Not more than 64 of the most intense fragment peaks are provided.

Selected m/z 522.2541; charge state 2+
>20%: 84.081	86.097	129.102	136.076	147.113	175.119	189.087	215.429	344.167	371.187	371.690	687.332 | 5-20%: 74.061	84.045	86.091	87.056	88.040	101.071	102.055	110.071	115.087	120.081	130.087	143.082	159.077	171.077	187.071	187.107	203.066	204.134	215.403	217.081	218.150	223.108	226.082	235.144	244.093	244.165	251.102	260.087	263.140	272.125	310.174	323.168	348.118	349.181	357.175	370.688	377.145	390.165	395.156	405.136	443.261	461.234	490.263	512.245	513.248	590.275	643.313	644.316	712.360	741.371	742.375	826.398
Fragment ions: 147.113 -> y1+ +K | 218.150 -> y2+ +A | 461.234 -> y4+ +EN | 590.275 -> y5+ +E | 687.332 -> y6+ +P | 344.167 -> y6++ | 244.093 -> b2+ +QD | 357.175 -> b3+ +L | 129.102 -> y1-H2O+ | 130.087 -> y1-NH3+ | 226.082 -> b2-H2O+ | 101.071 -> a1+ | 513.248 -> precursor-H2O++ | 84.045 -> immonium E-H2O | 84.081 -> immonium K-NH3 | 86.097 -> immonium L/I | 87.056 -> immonium N | 88.040 -> immonium D | 102.055 -> immonium E
Sequence: QDLPEENAK (99%)
Modifications: none
Molecular formula: C43H70N12O18
Precursor error: +0.5 ppm
Bonds covered: 6 of 8
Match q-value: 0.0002
Observed mass: 1042.494 Da

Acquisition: Protease for the digest: trypsin. The instrument in this experiment was Q Exactive HF-X; ions were fragmented by HCD.